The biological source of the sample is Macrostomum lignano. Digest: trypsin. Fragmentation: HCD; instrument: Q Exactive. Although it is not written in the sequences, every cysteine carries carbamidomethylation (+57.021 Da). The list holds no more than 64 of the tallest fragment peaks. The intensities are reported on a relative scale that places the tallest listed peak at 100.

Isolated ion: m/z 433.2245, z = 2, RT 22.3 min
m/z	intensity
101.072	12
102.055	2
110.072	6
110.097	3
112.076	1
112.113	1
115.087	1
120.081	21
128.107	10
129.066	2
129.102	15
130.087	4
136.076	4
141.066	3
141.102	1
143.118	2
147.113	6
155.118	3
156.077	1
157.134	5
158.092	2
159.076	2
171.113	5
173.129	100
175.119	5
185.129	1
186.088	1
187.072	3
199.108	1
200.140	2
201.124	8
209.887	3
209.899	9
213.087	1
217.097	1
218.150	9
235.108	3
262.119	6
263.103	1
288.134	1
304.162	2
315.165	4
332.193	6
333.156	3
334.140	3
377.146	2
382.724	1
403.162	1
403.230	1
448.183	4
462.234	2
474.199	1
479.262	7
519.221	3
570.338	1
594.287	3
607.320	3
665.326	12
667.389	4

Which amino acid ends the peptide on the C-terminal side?
Lysine [K].

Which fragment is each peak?
147.113 [y(1) +K], 218.150 [y(2) +A], 332.193 [y(3) +N], 479.262 [y(4) +F], 594.287 [y(5) +D], 665.326 [y(6) +A], 201.124 [b(2) +TV], 129.102 [y(1)-H2O], 130.087 [y(1)-NH3], 200.140 [y(2)-H2O], 315.165 [y(3)-NH3], 462.234 [y(4)-NH3], 173.129 [a(2)], 143.118 [VA-CO internal], 158.092 [NA-CO internal], 159.076 [AD-CO internal], 171.113 [VA internal], 186.088 [NA internal], 187.072 [AD internal], 235.108 [DF-CO internal], 262.119 [FN internal], 263.103 [DF internal], 333.156 [FNA internal], 334.140 [ADF internal], 377.146 [DFN internal], 448.183 [ADFN internal], 120.081 [imm. F]

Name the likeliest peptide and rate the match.
TVADFNAK, probability 99%

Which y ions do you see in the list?
y1, y2, y3, y4, y5 and y6.

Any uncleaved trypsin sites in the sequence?
Missed cleavages: none.